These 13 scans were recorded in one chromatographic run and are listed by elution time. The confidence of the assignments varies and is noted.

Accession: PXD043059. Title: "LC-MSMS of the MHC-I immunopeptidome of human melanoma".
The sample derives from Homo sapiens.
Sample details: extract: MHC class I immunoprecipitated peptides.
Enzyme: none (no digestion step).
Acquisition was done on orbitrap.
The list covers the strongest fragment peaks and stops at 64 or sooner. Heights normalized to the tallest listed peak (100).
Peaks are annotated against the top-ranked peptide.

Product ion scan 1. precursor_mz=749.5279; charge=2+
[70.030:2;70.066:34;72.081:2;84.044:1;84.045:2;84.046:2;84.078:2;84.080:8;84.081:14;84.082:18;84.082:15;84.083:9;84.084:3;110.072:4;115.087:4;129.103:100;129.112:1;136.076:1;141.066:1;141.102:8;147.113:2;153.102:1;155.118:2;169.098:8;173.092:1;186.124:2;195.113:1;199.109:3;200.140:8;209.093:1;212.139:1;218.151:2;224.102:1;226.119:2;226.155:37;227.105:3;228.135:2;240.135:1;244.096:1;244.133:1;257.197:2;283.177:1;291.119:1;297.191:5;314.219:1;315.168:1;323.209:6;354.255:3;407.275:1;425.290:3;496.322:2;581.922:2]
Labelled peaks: no ion series assigned
Best hit: not identified

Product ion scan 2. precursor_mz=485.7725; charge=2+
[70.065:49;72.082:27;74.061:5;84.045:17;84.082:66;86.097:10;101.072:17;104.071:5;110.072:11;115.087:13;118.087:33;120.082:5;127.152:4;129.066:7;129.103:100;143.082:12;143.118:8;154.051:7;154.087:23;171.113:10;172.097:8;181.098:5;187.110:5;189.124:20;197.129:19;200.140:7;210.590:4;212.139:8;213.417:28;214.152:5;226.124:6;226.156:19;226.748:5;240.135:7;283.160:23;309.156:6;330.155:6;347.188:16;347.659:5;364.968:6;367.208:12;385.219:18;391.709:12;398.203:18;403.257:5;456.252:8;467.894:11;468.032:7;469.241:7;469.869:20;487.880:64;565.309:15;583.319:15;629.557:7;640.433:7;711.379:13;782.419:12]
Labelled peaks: immonium P 70.065, immonium V 72.082, immonium T 74.061, immonium Q-NH3 84.045, immonium K-NH3 84.082, immonium Q 101.072, y1 118.087, y2-H2O 171.113, y2 189.124, b2-NH3 240.135, b5-H2O++ 283.160, b6-H2O++ 347.188, b3-H2O 367.208, b3 385.219, b7++ 391.709, internal PTQA 398.203, internal PTQAA 469.241, b5-H2O 565.309, b5 583.319, b6 711.379, b7 782.419
Best hit: KQQPTQAAV - 90%

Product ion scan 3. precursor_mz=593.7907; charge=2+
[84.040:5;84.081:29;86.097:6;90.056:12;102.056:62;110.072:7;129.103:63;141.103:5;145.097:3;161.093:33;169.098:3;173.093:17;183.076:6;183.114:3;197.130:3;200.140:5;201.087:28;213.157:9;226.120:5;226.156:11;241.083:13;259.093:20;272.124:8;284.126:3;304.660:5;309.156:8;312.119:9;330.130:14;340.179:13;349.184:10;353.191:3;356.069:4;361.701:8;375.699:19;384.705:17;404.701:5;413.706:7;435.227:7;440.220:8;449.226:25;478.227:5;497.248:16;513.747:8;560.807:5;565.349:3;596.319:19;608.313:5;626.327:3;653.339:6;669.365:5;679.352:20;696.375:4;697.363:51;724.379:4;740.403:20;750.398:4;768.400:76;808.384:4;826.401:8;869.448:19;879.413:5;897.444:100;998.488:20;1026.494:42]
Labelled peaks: y1 90.056, immonium E 102.056, a2 141.103, internal TA-CO 145.097, y2 161.093, b2 169.098, internal TA 173.093, internal AE-H2O 183.076, internal AE 201.087, internal EE-H2O 241.083, internal EE 259.093, y3-H2O 272.124, internal AEE-H2O 312.119, internal AEE 330.130, b7-H2O++ 340.179, b7++ 349.184, b8-H2O++ 375.699, b8++ 384.705, b9-H2O++ 440.220, b9++ 449.226, b5 497.248, b10++ 513.747, b6 596.319, internal PRGDVT 626.327, b7-H2O 679.352, b7 697.363, a8 740.403, b8-H2O 750.398, b8 768.400, a9 869.448, b9 897.444, a10 998.488, b10 1026.494
Best hit: APRGDVTAEEAA - 98%

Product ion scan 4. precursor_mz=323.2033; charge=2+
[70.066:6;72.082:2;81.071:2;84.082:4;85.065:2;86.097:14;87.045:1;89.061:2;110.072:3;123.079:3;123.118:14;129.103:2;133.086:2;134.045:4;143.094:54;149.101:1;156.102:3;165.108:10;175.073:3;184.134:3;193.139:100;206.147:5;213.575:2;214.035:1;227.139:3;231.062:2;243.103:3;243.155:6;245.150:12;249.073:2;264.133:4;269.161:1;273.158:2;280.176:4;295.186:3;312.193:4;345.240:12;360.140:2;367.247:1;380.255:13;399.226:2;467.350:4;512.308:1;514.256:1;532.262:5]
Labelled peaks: no ion series assigned
Best hit: no confident match

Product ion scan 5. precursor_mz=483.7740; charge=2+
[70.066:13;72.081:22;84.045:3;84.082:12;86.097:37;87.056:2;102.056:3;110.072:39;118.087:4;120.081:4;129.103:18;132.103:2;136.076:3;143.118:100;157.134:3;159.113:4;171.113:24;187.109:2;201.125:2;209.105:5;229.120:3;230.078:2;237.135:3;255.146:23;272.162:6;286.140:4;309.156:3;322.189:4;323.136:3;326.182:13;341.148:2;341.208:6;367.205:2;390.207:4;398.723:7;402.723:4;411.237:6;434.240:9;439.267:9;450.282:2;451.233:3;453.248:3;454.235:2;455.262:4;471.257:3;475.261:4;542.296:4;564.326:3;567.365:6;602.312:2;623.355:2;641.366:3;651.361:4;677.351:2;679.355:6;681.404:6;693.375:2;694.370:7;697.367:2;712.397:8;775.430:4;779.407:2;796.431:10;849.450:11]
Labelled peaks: no ion series assigned
Best hit: unassigned

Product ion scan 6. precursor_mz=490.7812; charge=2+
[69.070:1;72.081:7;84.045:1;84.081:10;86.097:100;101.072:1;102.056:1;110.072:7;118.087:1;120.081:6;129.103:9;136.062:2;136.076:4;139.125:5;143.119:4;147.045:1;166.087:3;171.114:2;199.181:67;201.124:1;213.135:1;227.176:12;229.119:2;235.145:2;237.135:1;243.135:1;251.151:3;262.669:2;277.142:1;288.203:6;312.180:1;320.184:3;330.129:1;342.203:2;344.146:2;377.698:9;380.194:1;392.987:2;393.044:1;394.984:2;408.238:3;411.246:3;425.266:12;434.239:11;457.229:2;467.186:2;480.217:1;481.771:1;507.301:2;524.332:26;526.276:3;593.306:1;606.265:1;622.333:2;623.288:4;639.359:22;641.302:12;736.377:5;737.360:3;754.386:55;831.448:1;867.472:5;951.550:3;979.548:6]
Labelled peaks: immonium V 72.081, immonium L/I 86.097, immonium H 110.072, a2 199.181, internal ID-CO 201.124, b2 227.176, internal ID 229.119, internal VH 237.135, y4++ 262.669, y2 288.203, y5++ 320.184, internal DDV 330.129, b3 342.203, internal IDD 344.146, y6++ 377.698, y3-NH3 408.238, y3 425.266, y7++ 434.239, b4 457.229, internal DDVH 467.186, parent-H2O++ 481.771, y4-NH3 507.301, y4 524.332, y5-NH3 622.333, y5 639.359, y6-H2O 736.377, y6-NH3 737.360, y6 754.386, b7-H2O 831.448, y7 867.472
Best hit: LIDDVHRL - 95%

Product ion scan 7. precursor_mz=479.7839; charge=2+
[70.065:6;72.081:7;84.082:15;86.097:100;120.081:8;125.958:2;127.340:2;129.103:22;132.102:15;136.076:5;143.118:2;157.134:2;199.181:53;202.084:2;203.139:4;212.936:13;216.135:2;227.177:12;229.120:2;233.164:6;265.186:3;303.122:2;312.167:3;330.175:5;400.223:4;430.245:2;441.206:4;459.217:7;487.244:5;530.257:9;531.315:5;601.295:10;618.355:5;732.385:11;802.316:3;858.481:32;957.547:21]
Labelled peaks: immonium K-NH3 84.082, immonium L/I 86.097, y1 132.102, a2 199.181, internal NS 202.084, y2 203.139, internal SK 216.135, b2 227.177, internal NSK-H2O 312.167, internal NSK 330.175, internal KEAA 400.223, y5 531.315, y6 618.355, y7 732.385
Best hit: LLNSKEAAL - 90%

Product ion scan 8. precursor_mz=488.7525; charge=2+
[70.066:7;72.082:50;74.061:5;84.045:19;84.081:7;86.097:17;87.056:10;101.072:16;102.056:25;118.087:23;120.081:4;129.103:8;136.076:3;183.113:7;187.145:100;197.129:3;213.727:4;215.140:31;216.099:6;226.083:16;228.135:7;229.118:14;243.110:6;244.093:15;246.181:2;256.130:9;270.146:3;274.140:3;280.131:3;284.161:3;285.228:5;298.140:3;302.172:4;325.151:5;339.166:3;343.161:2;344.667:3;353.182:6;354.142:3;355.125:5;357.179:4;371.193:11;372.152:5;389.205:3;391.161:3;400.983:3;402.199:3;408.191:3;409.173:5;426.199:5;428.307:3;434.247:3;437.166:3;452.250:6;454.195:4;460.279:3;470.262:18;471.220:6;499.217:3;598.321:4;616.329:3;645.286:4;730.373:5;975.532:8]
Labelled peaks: immonium V 72.082, a1 74.061, immonium E-H2O 84.045, immonium L/I 86.097, immonium N 87.056, immonium Q 101.072, immonium E 102.056, y1 118.087, a2 187.145, b2-H2O 197.129, b2 215.140, internal NE-CO 216.099, internal NE-H2O 226.083, internal VQ 228.135, y2-H2O 229.118, internal QN 243.110, internal NE 244.093, internal SSV-H2O 256.130, internal SSV 274.140, b3-H2O 284.161, b3 302.172, y3-H2O 343.161, internal QNE-H2O 354.142, b4-H2O 371.193, internal QNE 372.152, b4 389.205, internal SSVQ 402.199, b5-H2O 470.262, y4-H2O 471.220, b6-H2O 598.321, b6 616.329, b7 730.373
Best hit: TLSSVQNEV - 95%

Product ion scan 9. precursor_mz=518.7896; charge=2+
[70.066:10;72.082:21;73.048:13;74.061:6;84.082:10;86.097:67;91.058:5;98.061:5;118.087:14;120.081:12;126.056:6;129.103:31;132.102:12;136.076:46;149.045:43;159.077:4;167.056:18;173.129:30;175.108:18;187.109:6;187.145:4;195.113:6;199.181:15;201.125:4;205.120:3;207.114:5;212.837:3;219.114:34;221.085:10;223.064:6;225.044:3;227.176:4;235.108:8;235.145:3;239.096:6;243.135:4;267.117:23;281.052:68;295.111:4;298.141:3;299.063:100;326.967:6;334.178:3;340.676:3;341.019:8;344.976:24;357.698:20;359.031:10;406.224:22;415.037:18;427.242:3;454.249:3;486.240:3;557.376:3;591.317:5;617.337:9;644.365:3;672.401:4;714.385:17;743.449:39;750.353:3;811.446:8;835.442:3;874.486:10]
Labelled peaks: no ion series assigned
Best hit: unidentified

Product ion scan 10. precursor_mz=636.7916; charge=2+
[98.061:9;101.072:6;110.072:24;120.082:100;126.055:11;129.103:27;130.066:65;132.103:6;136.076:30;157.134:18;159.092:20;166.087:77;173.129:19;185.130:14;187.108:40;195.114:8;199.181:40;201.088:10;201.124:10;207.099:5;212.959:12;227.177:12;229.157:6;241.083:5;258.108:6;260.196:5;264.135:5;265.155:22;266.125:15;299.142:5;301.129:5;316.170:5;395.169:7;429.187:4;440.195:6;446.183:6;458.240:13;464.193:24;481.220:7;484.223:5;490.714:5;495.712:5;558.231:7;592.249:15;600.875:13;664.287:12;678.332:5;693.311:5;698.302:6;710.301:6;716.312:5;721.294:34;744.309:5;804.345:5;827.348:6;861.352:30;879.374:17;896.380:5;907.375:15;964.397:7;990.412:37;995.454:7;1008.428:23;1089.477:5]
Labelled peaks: immonium Q 101.072, immonium H 110.072, immonium F 120.082, immonium Y 136.076, immonium W 159.092, y1 166.087, internal TV-CO 173.129, internal TV 201.124, internal QE 258.108, y2 265.155, internal HQ 266.125, a2 299.142, internal YH 301.129, internal HQE 395.169, internal YHQ 429.187, b3-H2O 446.183, b3 464.193, b7-H2O++ 495.712, internal YHQE 558.231, b4 592.249, b5 721.294, a6 879.374, b6 907.375, b7-H2O 990.412, b7 1008.428, b8-H2O 1089.477
Best hit: YYHQEWTVF - 98%

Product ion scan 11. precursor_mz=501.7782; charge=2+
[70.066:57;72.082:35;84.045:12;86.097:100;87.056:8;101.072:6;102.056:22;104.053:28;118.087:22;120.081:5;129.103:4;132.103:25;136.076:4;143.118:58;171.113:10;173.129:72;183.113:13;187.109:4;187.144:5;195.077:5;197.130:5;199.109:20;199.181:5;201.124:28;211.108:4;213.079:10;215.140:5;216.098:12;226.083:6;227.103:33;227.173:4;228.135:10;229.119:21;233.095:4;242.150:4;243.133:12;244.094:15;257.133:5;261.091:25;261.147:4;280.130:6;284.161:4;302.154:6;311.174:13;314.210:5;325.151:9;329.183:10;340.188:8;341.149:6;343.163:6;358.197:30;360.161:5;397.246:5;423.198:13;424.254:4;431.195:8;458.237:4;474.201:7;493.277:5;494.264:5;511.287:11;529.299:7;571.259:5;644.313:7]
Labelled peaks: no ion series assigned
Best hit: unassigned

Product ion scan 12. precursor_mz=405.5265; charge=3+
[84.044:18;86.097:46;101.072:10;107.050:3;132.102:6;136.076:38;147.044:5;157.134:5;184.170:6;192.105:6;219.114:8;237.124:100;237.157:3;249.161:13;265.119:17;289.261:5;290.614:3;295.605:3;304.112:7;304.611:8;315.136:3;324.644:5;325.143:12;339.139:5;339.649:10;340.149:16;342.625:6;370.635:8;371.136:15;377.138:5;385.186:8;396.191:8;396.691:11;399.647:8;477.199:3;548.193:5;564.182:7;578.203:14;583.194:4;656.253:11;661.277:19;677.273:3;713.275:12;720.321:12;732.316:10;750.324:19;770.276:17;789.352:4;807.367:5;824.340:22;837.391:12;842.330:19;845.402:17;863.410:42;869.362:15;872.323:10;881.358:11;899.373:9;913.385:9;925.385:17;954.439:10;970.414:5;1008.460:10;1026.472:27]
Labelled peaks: no ion series assigned
Best hit: no reliable match

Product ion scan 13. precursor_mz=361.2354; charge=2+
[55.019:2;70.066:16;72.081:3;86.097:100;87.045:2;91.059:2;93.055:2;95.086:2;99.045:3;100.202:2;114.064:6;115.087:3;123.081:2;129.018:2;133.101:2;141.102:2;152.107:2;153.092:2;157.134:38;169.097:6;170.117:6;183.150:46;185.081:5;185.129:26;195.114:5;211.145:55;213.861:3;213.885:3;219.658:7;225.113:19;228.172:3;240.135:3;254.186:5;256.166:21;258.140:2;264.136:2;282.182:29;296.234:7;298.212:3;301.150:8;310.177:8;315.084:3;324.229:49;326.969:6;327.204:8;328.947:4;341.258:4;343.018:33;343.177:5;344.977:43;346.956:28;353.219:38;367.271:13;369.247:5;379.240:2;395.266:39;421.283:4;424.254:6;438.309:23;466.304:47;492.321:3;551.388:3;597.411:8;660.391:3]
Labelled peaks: no ion series assigned
Best hit: no confident match